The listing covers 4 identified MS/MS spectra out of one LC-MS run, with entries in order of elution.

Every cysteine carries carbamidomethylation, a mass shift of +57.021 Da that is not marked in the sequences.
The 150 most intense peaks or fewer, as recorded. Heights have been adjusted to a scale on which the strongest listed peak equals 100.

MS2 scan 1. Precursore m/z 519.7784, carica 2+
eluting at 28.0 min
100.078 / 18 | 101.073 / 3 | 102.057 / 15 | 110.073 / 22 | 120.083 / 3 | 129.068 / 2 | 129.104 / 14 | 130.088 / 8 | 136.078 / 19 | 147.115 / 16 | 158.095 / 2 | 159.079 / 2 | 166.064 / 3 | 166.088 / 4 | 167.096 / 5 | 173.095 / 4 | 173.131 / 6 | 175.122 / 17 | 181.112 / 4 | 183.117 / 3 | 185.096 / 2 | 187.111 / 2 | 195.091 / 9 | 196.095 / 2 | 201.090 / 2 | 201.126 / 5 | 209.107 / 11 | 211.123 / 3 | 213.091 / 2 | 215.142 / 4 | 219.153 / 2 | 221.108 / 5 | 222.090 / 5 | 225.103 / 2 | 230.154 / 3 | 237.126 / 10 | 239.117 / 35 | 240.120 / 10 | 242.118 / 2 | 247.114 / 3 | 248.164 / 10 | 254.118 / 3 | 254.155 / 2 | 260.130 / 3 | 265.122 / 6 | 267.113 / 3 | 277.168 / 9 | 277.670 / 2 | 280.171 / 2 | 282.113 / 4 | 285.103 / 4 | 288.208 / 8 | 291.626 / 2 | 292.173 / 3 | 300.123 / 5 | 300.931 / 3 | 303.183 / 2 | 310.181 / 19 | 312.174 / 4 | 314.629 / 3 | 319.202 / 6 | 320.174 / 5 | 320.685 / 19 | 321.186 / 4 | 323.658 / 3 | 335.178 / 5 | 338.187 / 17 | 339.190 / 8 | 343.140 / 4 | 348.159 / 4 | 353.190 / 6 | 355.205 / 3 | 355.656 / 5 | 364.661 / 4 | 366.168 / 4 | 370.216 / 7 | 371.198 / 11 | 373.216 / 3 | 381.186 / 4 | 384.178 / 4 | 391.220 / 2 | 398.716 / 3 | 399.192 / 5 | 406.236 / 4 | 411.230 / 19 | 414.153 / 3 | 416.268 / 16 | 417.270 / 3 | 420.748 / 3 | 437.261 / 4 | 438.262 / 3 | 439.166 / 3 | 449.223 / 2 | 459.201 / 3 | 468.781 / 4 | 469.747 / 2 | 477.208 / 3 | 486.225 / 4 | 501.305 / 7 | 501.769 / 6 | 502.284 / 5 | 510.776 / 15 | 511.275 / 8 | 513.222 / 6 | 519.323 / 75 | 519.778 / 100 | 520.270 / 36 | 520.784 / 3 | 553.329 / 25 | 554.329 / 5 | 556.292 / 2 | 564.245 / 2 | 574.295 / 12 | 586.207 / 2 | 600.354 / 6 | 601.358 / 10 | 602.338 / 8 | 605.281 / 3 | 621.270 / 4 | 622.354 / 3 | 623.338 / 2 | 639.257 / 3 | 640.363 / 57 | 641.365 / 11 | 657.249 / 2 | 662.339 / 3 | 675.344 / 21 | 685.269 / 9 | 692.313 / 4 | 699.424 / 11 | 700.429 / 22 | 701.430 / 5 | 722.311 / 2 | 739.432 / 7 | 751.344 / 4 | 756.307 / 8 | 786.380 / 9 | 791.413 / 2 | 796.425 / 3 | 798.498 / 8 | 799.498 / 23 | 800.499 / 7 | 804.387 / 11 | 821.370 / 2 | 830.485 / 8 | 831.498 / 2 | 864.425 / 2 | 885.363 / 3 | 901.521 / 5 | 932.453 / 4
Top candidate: [-17.0265]-QSTVSHQLR
Reliability: 99%
Could also be: none close
Ions assigned: Q immonium 101.073, H immonium 110.073, y1-NH3 158.095, y1 175.122, y4^2 277.168, y4^2 13C 277.670, b3-H2O 282.113, y2 288.208, b3 300.123, y5-NH3^2 312.174, y5^2 320.685, y5^2 13C 321.186, y6^2 370.216, a4 371.198, b4-H2O 381.186, b4 399.192, y3 416.268, y3 13C 417.270, y7^2 420.748, b5 486.225, precursor-H2O^2 510.776, precursor-H2O^2 13C 511.275, precursor^2 519.778, y4 553.329, y4 13C 554.329, b6-H2O 605.281, y5-H2O 622.354, y5-NH3 623.338, y5 640.363, y5 13C 641.365, y6 739.432, b7 751.344
Another precursor seems to contribute: VM[+15.9949]HENGAETYTYK/3 at m/z 520.24, with y1 147.115, b2 247.114, y2 310.181, b3 384.178, y3 411.230, b4 513.222, y4 574.295, y5 675.344, y6 804.387, y8 932.453

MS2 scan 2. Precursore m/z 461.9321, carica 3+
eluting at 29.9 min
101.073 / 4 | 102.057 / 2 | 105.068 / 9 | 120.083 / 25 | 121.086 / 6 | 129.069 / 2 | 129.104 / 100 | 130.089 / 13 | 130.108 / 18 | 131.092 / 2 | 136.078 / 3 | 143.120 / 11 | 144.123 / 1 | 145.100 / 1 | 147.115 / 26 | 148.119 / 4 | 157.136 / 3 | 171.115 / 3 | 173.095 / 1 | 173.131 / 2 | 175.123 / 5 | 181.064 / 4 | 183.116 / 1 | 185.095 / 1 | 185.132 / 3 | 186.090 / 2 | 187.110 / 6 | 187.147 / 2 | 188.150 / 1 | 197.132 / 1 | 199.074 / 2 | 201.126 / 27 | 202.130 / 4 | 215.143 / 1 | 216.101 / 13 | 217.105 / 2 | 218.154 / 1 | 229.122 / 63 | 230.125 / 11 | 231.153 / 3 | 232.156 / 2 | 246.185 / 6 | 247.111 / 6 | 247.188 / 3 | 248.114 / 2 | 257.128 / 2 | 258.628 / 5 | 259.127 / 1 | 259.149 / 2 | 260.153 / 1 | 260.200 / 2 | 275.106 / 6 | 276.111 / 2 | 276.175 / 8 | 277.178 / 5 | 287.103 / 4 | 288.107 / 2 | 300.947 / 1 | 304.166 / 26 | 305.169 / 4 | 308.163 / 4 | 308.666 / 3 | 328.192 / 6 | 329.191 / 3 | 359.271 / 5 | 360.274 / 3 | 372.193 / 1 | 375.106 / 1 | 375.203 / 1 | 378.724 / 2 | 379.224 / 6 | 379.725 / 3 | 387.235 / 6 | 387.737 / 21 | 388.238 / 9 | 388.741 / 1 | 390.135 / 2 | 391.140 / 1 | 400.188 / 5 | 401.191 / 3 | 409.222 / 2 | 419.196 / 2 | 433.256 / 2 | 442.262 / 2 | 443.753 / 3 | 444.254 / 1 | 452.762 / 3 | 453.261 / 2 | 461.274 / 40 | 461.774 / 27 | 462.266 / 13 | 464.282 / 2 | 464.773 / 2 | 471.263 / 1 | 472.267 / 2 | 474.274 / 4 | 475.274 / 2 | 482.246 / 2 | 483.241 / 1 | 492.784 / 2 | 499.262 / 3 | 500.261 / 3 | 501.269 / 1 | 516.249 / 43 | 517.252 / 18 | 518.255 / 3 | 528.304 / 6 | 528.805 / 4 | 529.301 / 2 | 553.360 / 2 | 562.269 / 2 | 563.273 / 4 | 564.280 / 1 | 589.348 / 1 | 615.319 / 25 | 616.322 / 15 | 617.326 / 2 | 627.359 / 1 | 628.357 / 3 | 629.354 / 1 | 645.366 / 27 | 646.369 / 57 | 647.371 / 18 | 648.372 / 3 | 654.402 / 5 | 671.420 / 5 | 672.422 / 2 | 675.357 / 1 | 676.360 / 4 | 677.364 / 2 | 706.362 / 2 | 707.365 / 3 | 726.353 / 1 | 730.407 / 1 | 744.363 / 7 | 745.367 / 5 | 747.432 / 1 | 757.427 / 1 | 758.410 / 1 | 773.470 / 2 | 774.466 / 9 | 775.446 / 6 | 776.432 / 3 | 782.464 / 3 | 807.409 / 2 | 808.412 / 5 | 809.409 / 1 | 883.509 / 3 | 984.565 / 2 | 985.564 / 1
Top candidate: SQLATTQTGHVIK
Reliability: 90%
Could also be: none close
Ions assigned: Q immonium 101.073, y1-H2O 129.104, y1-NH3 130.089, y1-H2O 13C 130.108, y1-NH3 13C 131.092, y1 147.115, y1 13C 148.119, b2-NH3 199.074, b2 216.101, b2 13C 217.105, y2 260.200, y3 359.271, y8-H2O^2 433.256, y8^2 442.262, y9^2 492.784, y10^2 528.304, y10^2 13C 528.805, y5 553.360, y6 654.402, y7 782.464, y8 883.509, y9 984.565, y9 13C 985.564

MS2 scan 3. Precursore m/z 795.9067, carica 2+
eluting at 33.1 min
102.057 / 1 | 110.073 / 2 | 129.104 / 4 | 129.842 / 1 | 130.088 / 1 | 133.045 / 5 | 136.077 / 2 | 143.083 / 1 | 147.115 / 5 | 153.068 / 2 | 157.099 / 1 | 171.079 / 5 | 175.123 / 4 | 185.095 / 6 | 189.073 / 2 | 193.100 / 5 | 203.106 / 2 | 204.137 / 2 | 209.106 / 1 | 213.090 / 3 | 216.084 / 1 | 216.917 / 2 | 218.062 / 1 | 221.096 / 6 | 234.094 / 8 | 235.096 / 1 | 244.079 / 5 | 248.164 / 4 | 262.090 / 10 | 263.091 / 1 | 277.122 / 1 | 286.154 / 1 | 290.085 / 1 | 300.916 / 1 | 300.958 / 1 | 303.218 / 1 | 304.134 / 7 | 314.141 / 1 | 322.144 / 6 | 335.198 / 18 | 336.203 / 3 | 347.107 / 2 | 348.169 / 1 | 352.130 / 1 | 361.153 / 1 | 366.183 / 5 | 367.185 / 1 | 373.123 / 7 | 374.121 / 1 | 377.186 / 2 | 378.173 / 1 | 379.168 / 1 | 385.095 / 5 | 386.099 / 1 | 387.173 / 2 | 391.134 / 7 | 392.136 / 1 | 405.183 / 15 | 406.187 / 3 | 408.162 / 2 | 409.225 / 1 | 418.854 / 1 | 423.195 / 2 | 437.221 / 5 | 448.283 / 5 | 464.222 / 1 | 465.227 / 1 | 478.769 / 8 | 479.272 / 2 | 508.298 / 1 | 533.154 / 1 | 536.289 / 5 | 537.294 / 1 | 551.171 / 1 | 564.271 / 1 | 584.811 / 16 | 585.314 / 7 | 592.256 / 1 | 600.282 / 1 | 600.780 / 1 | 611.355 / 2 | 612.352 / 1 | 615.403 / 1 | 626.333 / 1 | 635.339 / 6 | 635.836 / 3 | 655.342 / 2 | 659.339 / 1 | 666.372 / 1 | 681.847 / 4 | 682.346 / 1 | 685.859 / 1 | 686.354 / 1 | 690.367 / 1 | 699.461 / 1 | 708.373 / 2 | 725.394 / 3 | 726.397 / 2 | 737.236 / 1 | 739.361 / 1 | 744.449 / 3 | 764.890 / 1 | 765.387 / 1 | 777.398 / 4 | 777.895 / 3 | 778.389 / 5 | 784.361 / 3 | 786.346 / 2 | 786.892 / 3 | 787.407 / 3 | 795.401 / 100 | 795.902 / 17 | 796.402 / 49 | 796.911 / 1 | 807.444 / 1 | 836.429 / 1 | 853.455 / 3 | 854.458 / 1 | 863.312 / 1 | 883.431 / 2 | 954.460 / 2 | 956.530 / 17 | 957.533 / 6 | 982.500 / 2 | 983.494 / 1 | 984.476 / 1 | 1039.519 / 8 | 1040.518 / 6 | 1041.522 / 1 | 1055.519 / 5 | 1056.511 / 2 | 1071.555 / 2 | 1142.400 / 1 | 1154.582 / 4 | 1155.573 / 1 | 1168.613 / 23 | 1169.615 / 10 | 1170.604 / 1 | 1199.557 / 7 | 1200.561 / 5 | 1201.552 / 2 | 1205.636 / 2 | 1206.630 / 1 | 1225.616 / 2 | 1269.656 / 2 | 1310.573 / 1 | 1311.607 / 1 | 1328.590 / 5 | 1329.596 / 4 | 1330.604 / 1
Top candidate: GYTTPDPDEAQIKR
Reliability: 99%
Could also be: none close
Ions assigned: E immonium 102.057, Y immonium 136.077, y1 175.123, a2 193.100, b2 221.096, y2 303.218, b3-H2O 304.134, internal-TPD 314.141, b3 322.144, b4-H2O 405.183, b4-H2O 13C 406.187, b4 423.195, y8^2 478.769, y8^2 13C 479.272, y10^2 584.811, y10^2 13C 585.314, y5 615.403, y11-H2O^2 626.333, y11^2 635.339, y11^2 13C 635.836, y12^2 685.859, y6 744.449, precursor-H2O^2 786.892, precursor^2 795.902, y8 956.530, y8 13C 957.533, y9 1071.555, y10 1168.613, y10 13C 1169.615, y11 1269.656

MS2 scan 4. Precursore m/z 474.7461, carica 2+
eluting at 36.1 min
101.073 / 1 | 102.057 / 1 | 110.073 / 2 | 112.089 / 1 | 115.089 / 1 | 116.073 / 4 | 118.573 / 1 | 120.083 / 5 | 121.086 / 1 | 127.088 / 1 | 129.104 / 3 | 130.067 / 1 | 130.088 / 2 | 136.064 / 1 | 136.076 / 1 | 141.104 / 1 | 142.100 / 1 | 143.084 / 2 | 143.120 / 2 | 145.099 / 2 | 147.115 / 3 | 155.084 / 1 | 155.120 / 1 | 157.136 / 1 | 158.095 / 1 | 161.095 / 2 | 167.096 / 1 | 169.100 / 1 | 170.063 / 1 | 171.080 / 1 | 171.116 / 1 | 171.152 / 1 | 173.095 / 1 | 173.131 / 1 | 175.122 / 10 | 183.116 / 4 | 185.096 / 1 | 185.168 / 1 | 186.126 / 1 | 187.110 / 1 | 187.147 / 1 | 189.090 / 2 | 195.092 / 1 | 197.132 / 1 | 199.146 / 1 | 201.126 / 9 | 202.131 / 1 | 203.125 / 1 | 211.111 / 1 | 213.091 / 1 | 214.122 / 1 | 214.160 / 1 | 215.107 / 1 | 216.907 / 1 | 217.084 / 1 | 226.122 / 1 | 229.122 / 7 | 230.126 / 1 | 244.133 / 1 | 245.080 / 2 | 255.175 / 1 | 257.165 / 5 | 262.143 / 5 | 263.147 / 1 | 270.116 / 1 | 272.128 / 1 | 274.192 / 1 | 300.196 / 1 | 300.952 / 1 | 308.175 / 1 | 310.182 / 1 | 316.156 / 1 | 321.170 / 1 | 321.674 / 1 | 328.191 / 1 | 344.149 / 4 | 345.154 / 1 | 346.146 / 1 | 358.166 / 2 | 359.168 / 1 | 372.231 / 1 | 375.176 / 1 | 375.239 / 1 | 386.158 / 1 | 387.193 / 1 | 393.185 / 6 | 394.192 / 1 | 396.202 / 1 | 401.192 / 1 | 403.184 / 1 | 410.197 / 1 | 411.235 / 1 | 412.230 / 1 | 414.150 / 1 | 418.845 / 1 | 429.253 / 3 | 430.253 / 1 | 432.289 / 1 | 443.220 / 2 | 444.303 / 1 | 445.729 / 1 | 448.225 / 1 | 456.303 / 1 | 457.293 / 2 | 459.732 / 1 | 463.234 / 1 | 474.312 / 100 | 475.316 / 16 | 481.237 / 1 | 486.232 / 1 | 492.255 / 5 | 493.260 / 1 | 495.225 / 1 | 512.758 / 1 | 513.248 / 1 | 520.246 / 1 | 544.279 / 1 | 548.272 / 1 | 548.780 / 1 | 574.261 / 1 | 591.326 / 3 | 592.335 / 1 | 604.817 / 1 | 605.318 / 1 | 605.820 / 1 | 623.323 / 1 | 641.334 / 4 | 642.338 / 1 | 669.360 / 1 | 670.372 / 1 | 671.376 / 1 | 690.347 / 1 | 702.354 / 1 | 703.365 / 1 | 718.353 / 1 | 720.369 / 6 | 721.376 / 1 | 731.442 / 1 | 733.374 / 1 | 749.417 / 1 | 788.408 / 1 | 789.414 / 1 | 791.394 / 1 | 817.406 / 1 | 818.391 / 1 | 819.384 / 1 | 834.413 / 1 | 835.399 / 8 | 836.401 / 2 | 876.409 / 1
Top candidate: LDEVVMDK
Reliability: 99%
Could also be: none close
Ions assigned: E immonium 102.057, y1-H2O 129.104, y1-NH3 130.088, y1 147.115, a2 201.126, a2 13C 202.131, b2-H2O 211.111, b2 229.122, b2 13C 230.126, y2-H2O 244.133, y2 262.143, y2 13C 263.147, internal-EVV-H2O 310.182, internal-EVV 328.191, internal-DEV 344.149, internal-DEV 13C 345.154, internal-VMD 346.146, b3 358.166, b3 13C 359.168, y3-H2O 375.176, y3 393.185, y3 13C 394.192, internal-DEVV 443.220, y4 492.255, y4 13C 493.260, y5 591.326, y6-H2O 702.354, y6 720.369, y6 13C 721.376, y7 835.399, y7 13C 836.401

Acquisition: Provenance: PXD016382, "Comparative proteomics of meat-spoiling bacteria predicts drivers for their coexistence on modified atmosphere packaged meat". The sample: material: bacterial cells; medium: meat simulation medium; time: exponential growth phase. The proteins were cleaved with trypsin. The mass spectrometer used was Q Exactive HF-X, with HCD as the fragmentation method.